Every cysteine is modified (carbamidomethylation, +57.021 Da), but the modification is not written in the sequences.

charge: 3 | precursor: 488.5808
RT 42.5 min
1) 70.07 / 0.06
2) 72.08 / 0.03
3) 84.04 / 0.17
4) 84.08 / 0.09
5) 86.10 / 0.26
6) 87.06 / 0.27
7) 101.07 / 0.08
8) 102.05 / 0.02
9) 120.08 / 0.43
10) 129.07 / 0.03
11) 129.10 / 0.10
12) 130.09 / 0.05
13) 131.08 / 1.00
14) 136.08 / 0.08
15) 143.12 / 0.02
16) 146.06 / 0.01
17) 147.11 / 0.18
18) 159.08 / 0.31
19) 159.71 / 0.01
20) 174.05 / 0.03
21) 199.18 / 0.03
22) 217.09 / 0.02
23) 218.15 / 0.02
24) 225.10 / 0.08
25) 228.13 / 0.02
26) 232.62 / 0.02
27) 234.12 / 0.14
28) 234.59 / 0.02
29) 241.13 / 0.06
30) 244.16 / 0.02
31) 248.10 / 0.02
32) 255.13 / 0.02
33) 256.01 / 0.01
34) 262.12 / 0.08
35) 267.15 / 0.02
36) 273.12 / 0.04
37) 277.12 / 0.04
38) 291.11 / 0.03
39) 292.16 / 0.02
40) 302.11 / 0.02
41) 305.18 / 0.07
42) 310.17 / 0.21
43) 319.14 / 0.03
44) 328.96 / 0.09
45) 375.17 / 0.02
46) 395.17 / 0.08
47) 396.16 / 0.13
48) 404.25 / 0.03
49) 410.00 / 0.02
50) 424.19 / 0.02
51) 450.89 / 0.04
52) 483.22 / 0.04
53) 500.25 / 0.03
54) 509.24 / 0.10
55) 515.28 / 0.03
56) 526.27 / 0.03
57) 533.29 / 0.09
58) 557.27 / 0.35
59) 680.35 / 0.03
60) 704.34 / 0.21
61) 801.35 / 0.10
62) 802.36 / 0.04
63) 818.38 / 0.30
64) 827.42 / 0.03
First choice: SHGNIQFFEVSAK (very high, 99%)
Modifications: none
Chemical formula: C66H98N18O20
Error: +0.1 ppm
Bonds covered: 10 of 12
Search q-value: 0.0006
Observed mass: 1462.721 Da
Residues the ladder does not order: S1-H2, G3-N4
Fragment assignments:
1) 70.07 / 0.06 = ?
2) 72.08 / 0.03 = immonium V
3) 84.04 / 0.17 = immonium E-H2O
4) 84.08 / 0.09 = immonium K-NH3
5) 86.10 / 0.26 = immonium L/I
6) 87.06 / 0.27 = immonium N
7) 101.07 / 0.08 = immonium Q
8) 102.05 / 0.02 = immonium E
9) 120.08 / 0.43 = immonium F
10) 129.07 / 0.03 = ?
11) 129.10 / 0.10 = y(1)-H2O
12) 130.09 / 0.05 = y(1)-NH3
13) 131.08 / 1.00 = ?
14) 136.08 / 0.08 = ?
15) 143.12 / 0.02 = ?
16) 146.06 / 0.01 = ?
17) 147.11 / 0.18 = y(1)
18) 159.08 / 0.31 = ?
19) 159.71 / 0.01 = ?
20) 174.05 / 0.03 = ?
21) 199.18 / 0.03 = ?
22) 217.09 / 0.02 = ?
23) 218.15 / 0.02 = y(2)
24) 225.10 / 0.08 = b(2)
25) 228.13 / 0.02 = ?
26) 232.62 / 0.02 = ?
27) 234.12 / 0.14 = ?
28) 234.59 / 0.02 = ?
29) 241.13 / 0.06 = ?
30) 244.16 / 0.02 = ?
31) 248.10 / 0.02 = ?
32) 255.13 / 0.02 = b(5)++
33) 256.01 / 0.01 = ?
34) 262.12 / 0.08 = ?
35) 267.15 / 0.02 = y(5)++
36) 273.12 / 0.04 = ?
37) 277.12 / 0.04 = ?
38) 291.11 / 0.03 = ?
39) 292.16 / 0.02 = ?
40) 302.11 / 0.02 = ?
41) 305.18 / 0.07 = y(3)
42) 310.17 / 0.21 = ?
43) 319.14 / 0.03 = ?
44) 328.96 / 0.09 = ?
45) 375.17 / 0.02 = ?
46) 395.17 / 0.08 = ?
47) 396.16 / 0.13 = b(4)
48) 404.25 / 0.03 = y(4)
49) 410.00 / 0.02 = ?
50) 424.19 / 0.02 = internal FFE
51) 450.89 / 0.04 = ?
52) 483.22 / 0.04 = ?
53) 500.25 / 0.03 = ?
54) 509.24 / 0.10 = b(5)
55) 515.28 / 0.03 = y(5)-H2O
56) 526.27 / 0.03 = y(9)-NH3++
57) 533.29 / 0.09 = y(5)
58) 557.27 / 0.35 = ?
59) 680.35 / 0.03 = y(6)
60) 704.34 / 0.21 = ?
61) 801.35 / 0.10 = ?
62) 802.36 / 0.04 = ?
63) 818.38 / 0.30 = ?
64) 827.42 / 0.03 = y(7)

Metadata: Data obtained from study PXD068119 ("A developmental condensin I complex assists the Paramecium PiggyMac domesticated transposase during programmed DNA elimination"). Sample: Paramecium tetraurelia. Proteins were cut into peptides with trypsin. Instrument of acquisition: timsTOF Pro 2.